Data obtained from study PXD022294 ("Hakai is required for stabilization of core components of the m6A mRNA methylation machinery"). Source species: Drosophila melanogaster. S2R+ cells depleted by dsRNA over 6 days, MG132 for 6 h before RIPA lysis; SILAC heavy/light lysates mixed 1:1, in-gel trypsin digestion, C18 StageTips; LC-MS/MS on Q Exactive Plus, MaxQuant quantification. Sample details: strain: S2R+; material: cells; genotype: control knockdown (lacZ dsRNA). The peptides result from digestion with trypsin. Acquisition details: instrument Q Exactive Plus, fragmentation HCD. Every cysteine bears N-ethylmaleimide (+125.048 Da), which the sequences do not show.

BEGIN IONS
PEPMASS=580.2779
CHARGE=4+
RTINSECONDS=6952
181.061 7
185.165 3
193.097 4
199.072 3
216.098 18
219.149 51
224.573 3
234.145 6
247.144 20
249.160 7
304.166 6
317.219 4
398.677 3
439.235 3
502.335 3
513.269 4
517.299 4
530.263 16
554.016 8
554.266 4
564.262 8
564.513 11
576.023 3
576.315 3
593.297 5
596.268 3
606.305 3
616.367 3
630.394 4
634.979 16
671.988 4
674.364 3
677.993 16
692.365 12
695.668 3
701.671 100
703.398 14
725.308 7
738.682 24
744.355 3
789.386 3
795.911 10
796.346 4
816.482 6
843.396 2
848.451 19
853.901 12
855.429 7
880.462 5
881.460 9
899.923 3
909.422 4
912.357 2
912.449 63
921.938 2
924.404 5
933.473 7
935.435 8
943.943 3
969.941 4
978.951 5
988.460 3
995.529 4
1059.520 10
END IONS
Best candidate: SQAESINREYDRLTEEYSK
Assignment confidence: fairly high, 90%
Mods: none; Chemical formula: C97H152N28O38; Calculated monoisotopic mass: 2317.0822 Da; Error: +0.1 ppm; Share of listed intensity explained: 30%; Backbone bonds with an ion: 7 of 18; Source protein: Endoplasmic reticulum transmembrane protein (Dmel\CG13887, Q9W0M4); Measured neutral mass: 2317.082 Da; Residues whose order the peaks leave open: S5-N7, R8-D11, R12-Y17, S18-K19
Peak identities:
234.145	y2
513.269	y8++
530.263	y12+++
634.979	y15+++
677.993	y16+++
701.671	y17+++
744.355	y18+++
216.098	b2
843.396	y13-NH3++
199.072	b2-NH3
576.023	precursor-NH3++++
Probably mixed in: VFGYVM[Oxidation]EGLK/2 at m/z 579.80, with b2 247.144, b3 304.166, y3 317.219, y5 593.297, y6 692.365, y7 855.429, y8 912.449, y9 1059.520